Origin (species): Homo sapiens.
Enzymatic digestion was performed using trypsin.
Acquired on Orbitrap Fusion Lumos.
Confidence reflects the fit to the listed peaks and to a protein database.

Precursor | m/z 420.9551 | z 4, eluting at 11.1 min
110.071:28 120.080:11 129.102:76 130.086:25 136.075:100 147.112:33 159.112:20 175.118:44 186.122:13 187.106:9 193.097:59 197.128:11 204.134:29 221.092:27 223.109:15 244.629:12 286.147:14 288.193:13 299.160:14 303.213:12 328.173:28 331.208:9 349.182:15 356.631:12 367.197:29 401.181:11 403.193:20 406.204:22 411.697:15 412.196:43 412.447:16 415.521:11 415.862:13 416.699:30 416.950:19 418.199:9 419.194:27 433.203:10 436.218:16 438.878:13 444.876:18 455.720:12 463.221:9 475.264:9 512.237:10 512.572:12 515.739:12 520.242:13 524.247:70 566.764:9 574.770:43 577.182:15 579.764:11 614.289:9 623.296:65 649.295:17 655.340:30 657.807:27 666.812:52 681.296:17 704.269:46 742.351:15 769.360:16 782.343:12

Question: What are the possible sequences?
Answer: KGYSPTHREEEYGK
Match confidence: very strong, 99%
Could also be: -

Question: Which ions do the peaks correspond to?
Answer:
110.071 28 immonium H
120.080 11 unassigned
129.102 76 y1-H2O
130.086 25 y1-NH3
136.075 100 immonium Y
147.112 33 y1
159.112 20 unassigned
175.118 44 unassigned
186.122 13 b2
187.106 9 y2-NH3
193.097 59 internal GY-CO
197.128 11 unassigned
204.134 29 y2
221.092 27 internal GY
223.109 15 unassigned
244.629 12 unassigned
286.147 14 unassigned
288.193 13 unassigned
299.160 14 unassigned
303.213 12 unassigned
328.173 28 unassigned
331.208 9 unassigned
349.182 15 b3
356.631 12 unassigned
367.197 29 y3
401.181 11 unassigned
403.193 20 unassigned
406.204 22 unassigned
411.697 15 unassigned
412.196 43 unassigned
412.447 16 unassigned
415.521 11 unassigned
415.862 13 y10+++
416.699 30 precursor-NH3++++
416.950 19 precursor-NH3++++ isotope
418.199 9 unassigned
419.194 27 b4-NH3
433.203 10 unassigned
436.218 16 b4
438.878 13 b11+++
444.876 18 y11+++
455.720 12 y7++
463.221 9 unassigned
475.264 9 unassigned
512.237 10 b13+++
512.572 12 b13+++ isotope
515.739 12 y8-NH3++
520.242 13 unassigned
524.247 70 y8++
566.764 9 unassigned
574.770 43 y9++
577.182 15 unassigned
579.764 11 unassigned
614.289 9 y10-H2O++
623.296 65 y10++
649.295 17 b11-NH3++
655.340 30 unassigned
657.807 27 b11++
666.812 52 y11++
681.296 17 unassigned
704.269 46 unassigned
742.351 15 unassigned
769.360 16 unassigned
782.343 12 unassigned